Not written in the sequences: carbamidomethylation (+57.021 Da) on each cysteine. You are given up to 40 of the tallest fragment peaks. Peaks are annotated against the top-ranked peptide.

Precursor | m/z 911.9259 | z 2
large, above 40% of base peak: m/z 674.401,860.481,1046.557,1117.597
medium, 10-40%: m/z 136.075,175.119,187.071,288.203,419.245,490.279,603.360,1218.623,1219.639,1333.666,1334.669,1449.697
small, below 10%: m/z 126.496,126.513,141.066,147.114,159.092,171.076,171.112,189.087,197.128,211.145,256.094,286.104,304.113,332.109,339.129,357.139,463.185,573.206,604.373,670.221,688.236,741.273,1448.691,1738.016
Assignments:
| m/z | ion |
|---|---|
| 175.12 | y1 |
| 288.20 | y2 |
| 419.25 | y3 |
| 490.28 | y4 |
| 603.36 | y5 |
| 674.40 | y6 |
| 860.48 | y7 |
| 1046.56 | y8 |
| 1117.60 | y9 |
| 1333.67 | y11 |
| 1448.69 | y12 |
| 187.07 | b2 |
| 256.09 | b3-H2O |
| 357.14 | b4-H2O |
| 688.24 | b7-H2O |
| 171.08 | ST-H2O internal |
| 189.09 | ST internal |
| 286.10 | DST-H2O internal |
| 304.11 | DST internal |
| 332.11 | TDD internal |
| 159.09 | immonium W |
Peptide candidates: {"ADSTDDTAWWALAMLR": "99%"}
Formula: C80H119N21O26S
Calculated monoisotopic mass: 1821.8356 Da
Matched intensity: 73%
Cleavages seen: 12 of 15
Organism: Sordaria macrospora

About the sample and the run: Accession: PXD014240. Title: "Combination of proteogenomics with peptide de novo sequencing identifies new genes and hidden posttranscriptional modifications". The sample under study is from Sordaria macrospora. Recorded for this sample: strain: R19027 (wild type); genotype: wild type; genome: PRJNA391581; material: mycelium; time: 7 days; medium: BMM liquid medium; method: trypsin digestion, pH 8. Peptides were generated by digestion with trypsin.